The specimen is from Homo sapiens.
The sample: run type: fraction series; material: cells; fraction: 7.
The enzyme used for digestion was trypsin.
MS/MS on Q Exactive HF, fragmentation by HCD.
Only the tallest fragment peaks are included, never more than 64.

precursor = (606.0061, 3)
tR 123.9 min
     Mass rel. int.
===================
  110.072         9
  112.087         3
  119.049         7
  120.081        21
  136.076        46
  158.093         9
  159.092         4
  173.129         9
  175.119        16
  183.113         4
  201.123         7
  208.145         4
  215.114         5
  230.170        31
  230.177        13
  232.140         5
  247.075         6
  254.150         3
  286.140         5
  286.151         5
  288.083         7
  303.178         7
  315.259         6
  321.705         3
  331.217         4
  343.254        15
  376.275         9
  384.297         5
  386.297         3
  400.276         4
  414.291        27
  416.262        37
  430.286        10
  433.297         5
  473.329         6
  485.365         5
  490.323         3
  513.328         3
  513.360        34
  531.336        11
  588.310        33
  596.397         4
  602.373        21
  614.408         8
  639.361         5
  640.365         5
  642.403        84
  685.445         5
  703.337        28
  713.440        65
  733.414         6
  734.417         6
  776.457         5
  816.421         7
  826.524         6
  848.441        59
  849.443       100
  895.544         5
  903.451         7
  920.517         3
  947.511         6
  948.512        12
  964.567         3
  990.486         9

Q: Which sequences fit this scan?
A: (+229.16)-LAVEALSSLDGDLAGR, very strong

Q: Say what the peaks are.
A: 112.09 = R-NH3 immonium, 158.09 = y1-NH3, 173.13 = internal-LS-CO, 175.12 = y1, 183.11 = internal-LS-H2O, 201.12 = internal-LS, 215.11 = y2-NH3, 230.17 = cleaved tag, 232.14 = y2, 286.14 = internal-LDG, 286.15 = y3-NH3, 288.08 = internal-DGD, 303.18 = y3, 315.26 = a1, 343.25 = b1, 386.30 = a2, 414.29 = b2, 416.26 = y4, 485.37 = a3, 513.36 = b3, 588.31 = y6, 614.41 = a4, 642.40 = b4, 685.45 = a5, 703.34 = y7, 713.44 = b5, 816.42 = y8, 826.52 = b6, 895.54 = b7-H2O, 903.45 = y9, 990.49 = y10

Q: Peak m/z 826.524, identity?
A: m/z 826.524 represents b6, namely the first 6 residues (LAVEAL), charge 1+.

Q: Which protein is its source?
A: Creatine kinase B-type (CKB, P12277), residues 157 to 172.

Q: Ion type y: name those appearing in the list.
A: y1, y2, y3, y4, y6, y7, y8, y9 and y10.

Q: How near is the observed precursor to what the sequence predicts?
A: Calc. m/z 606.0053, error +1.3 ppm.